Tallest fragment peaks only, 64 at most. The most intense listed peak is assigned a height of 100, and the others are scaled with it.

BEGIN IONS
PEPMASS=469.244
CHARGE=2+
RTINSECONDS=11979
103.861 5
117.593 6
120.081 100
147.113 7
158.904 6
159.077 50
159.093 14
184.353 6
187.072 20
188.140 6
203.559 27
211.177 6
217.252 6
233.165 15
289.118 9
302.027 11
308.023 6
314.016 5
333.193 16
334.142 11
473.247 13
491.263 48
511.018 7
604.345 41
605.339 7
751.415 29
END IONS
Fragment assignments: 120.081 -> imm. F, 147.113 -> y1, 159.077 -> a2, 187.072 -> b2, 334.142 -> b3, 604.345 -> y5, 751.415 -> y6
Candidate sequences:
  GEFQVVMK (moderate, 75%)
  another sequence or form (very low, 25%)
Neutral mass: 936.473 Da

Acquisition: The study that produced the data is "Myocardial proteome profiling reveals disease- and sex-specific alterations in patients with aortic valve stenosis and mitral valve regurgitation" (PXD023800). Species: Homo sapiens. The enzyme used for digestion was trypsin. MS/MS fragmentation: HCD.